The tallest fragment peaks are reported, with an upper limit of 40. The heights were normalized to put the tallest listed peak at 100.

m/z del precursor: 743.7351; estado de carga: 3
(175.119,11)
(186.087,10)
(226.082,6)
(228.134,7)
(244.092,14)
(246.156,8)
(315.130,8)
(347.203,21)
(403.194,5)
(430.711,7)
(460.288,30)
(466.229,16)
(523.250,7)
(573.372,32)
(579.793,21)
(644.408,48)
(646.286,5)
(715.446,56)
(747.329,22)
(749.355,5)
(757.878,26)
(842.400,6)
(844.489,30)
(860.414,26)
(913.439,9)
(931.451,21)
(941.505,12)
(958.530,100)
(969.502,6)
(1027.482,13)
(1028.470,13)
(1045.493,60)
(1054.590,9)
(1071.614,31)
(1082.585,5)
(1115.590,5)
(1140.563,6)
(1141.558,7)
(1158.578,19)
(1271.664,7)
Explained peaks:
y1 +R	175.12
y2 +A	246.16
y3 +T	347.20
y4 +L	460.29
y5 +I	573.37
y6 +A	644.41
y7 +A	715.45
y8 +E	844.49
y9 +N	958.53
y10 +L	1071.61
b4	403.19
b8	747.33
b9 +L	860.41
b10 +A	931.45
b11 +N	1045.49
b12 +L	1158.58
b13 +L	1271.66
y9-NH3	941.51
y10-NH3	1054.59
b9-H2O	842.40
b10-H2O	913.44
b11-H2O	1027.48
b11-NH3	1028.47
b12-H2O	1140.56
b12-NH3	1141.56
a3	228.13
int. AN	186.09
int. NE-H2O	226.08
int. NE	244.09
int. NEA	315.13
Leading candidate: TPGFTGADLANLLNEAAILTAR
Certainty: moderate, 70%
Also possible: TPGFSGAELANLINEAAILTAR (very weak, 25%)
Another sequence also explains some of the peaks.

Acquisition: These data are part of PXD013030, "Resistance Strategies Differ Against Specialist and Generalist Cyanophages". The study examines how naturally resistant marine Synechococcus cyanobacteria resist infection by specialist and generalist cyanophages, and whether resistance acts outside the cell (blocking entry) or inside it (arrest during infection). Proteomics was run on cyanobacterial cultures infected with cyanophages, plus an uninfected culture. The sample: organism: Synechococcus; treatment: cyanophage infection. Digestion of the proteins employed trypsin. Instrument: Q Exactive (fragmentation by HCD).